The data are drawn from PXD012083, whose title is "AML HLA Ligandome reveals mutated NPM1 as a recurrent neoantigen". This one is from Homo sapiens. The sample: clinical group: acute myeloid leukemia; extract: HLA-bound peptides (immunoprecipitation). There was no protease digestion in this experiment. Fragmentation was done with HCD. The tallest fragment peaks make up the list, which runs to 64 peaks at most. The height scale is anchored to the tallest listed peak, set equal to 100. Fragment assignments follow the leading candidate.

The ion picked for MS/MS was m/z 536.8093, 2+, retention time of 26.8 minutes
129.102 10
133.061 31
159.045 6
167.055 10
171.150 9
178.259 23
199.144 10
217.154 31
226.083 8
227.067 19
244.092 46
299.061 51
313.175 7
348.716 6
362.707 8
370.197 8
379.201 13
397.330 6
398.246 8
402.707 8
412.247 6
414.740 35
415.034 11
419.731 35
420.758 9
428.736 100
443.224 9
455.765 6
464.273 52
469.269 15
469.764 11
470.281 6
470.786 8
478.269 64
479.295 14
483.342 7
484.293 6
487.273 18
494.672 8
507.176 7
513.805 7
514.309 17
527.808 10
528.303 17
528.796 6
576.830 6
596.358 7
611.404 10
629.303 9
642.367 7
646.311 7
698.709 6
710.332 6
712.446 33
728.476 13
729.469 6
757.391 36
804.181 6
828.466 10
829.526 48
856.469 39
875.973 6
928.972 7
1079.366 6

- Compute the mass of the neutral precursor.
  With 1.00728 as the proton mass, (m/z − 1.00728) × 2 = 1071.604 Da.

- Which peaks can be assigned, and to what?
  y2 +VV 217.154; y6 728.476; y7 +T 829.526; y8 2+ +Q 479.295; b2 +DQ 244.092; b5 +TQR 629.303; b6 +K 757.391; b6 2+ 379.201; b7 +V 856.469; b7 2+ 428.736; b8 2+ +V 478.269; y2-H2O 199.144; y8-NH3 2+ 470.786; b2-H2O 226.083; b2-NH3 227.067; b6-H2O 2+ 370.197; b7-H2O 2+ 419.731; b8-H2O 2+ 469.269; a7 828.466; p-H2O 2+ 527.808; int RKVV 483.342; int TQRK 514.309

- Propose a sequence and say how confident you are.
  DQTQRKVVV (confidence 99%)

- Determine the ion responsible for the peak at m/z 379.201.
  m/z 379.201 is due to b6 2+, that is, the first 6 residues (DQTQRK), charge 2+.

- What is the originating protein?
  Eukaryotic translation initiation factor 3 subunit M (EIF3M, Q7L2H7), residues 326 to 334.

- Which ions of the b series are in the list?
  b2, b5, b6, b7 and b8.